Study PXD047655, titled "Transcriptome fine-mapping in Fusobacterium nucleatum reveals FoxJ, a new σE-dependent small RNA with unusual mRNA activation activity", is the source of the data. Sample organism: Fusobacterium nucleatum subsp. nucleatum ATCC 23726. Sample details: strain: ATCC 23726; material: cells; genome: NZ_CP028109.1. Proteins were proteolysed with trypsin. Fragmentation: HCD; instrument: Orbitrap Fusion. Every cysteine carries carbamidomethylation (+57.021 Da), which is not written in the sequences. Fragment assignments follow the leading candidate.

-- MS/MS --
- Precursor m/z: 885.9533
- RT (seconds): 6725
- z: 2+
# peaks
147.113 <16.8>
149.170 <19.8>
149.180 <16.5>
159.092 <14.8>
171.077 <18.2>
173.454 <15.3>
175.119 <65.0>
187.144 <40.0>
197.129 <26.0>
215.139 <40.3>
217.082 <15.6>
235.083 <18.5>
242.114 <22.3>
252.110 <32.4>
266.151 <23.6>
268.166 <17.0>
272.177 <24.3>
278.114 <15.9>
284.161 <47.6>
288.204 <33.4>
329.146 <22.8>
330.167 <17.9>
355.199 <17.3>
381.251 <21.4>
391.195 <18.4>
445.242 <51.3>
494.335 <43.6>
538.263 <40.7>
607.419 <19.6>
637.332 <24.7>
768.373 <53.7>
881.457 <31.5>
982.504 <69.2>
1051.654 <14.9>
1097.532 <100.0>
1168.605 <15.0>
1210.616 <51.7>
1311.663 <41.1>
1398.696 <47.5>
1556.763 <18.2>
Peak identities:
175.12: y1
391.20: y3
538.26: y4
637.33: y5
768.37: y6
881.46: y7
982.50: y8
1097.53: y9
1210.62: y10
1311.66: y11
1398.70: y12
1556.76: y14
215.14: b2
197.13: b2-H2O
284.16: b3-H2O
355.20: b4-H2O
187.14: a2
217.08: int DT
330.17: int TLD
Interpretation: ITSASTLDTIMVFTDR 99%
Formula: C76H127N19O27S
Calculated mass: 1769.8870 Da
Mass error: +2.9 ppm
Share of listed intensity explained: 62%
Backbone bonds with an ion: 12 of 15
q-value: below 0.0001
Source protein: DNA gyrase subunit A (gyrA, D5RE79)
Protein positions: 542-557
Taxon: Fusobacterium nucleatum